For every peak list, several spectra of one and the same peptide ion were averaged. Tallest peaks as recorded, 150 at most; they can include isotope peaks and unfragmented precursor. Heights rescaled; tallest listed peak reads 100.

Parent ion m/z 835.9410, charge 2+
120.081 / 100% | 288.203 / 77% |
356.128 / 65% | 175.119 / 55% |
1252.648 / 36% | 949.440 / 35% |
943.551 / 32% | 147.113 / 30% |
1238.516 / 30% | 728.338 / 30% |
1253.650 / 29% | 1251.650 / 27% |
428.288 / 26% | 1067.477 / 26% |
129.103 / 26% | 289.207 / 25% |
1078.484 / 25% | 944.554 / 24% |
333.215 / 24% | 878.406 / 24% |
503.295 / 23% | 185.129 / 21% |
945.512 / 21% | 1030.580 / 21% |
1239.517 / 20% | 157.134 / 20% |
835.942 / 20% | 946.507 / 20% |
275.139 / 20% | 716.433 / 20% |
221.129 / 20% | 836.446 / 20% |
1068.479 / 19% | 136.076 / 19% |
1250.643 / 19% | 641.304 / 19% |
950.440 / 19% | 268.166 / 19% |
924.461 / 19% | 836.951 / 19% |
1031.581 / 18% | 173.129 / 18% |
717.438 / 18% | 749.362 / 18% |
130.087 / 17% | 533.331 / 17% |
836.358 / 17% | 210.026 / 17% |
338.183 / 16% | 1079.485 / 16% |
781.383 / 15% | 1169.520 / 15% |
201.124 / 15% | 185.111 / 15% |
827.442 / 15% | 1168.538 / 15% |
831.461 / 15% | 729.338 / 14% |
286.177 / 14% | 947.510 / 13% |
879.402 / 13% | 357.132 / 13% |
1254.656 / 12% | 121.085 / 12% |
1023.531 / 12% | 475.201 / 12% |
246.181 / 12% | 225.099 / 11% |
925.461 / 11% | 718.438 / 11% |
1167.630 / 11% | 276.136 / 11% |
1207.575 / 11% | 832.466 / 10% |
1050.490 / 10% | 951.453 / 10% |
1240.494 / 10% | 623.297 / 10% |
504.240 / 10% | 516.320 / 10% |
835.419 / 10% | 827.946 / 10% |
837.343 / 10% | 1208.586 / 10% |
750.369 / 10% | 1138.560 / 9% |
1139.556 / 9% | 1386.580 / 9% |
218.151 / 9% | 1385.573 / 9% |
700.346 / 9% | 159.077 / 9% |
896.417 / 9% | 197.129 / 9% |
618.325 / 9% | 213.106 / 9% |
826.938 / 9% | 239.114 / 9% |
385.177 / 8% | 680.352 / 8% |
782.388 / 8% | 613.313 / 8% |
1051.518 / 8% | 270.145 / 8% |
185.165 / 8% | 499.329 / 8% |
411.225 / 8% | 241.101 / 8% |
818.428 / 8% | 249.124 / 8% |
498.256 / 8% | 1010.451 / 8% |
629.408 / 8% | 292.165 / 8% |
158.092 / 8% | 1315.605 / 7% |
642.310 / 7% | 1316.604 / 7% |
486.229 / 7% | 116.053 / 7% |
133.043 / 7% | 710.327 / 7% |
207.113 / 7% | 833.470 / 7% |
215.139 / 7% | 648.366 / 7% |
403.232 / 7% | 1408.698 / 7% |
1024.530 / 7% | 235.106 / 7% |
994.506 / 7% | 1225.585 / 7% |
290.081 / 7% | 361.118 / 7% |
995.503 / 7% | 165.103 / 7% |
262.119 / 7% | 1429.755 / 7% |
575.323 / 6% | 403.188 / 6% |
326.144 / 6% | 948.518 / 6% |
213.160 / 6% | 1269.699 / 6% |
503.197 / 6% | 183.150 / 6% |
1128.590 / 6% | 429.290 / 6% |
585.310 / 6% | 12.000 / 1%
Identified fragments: 120.081 (immonium F), 121.085 (immonium F 13C), 129.103 (y_1-H2O), 130.087 (y_1-NH3), 147.113 (y_1), 246.181 (y_2), 275.139 (b_2), 326.144 (int. THS), 333.215 (y_3), 403.188 (int. DSIS), 411.225 (int. PVVD), 428.288 (y_4-H2O), 429.290 (y_4-H2O 13C), 486.229 (b_4-H2O), 498.256 (int. PVVDS), 504.240 (b_4), 533.331 (y_5), 575.323 (y_11-H2O 2+), 613.313 (a_5), 623.297 (b_5-H2O), 641.304 (b_5), 642.310 (b_5 13C), 648.366 (y_6), 700.346 (a_6), 710.327 (b_6-H2O), 728.338 (b_6), 729.338 (b_6 13C), 826.938 (prec-H2O 2+), 827.442 (prec-NH3 2+), 827.946 (prec-NH3 2+ 13C), 835.942 (prec 2+), 836.446 (prec 2+ 13C), 836.951 (prec 2+ 13C2), 924.461 (b_8), 925.461 (b_8 13C), 943.551 (y_9), 944.554 (y_9 13C), 1023.531 (b_9), 1024.530 (b_9 13C), 1030.580 (y_10), 1031.581 (y_10 13C), 1138.560 (b_10), 1139.556 (b_10 13C), 1167.630 (y_11), 1207.575 (b_11-H2O), 1208.586 (b_11-H2O 13C), 1225.585 (b_11), 1251.650 (y_12-NH3), 1252.648 (y_12-NH3 13C), 1253.650 (y_12-NH3 13C2), 1254.656 (y_12-NH3 13C3), 1408.698 (b_13-NH3)
First choice: [Formyl]-VFQTHSPVVDSISVK - 90%; alternatively VFQT[Formyl]HSPVVDSISVK - 5%
The peaks do not settle the modification site.
Mods: formylation on the N-terminus | Monoisotopic mass: 1669.8675 Da | Bond coverage: 11 of 14 | Protein match: Large ribosomal subunit protein bL19 (rplS, P0A7K6) | Protein positions: 73-87 | Organism: Escherichia coli

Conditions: This one is from Escherichia coli. Ions fragmented via HCD.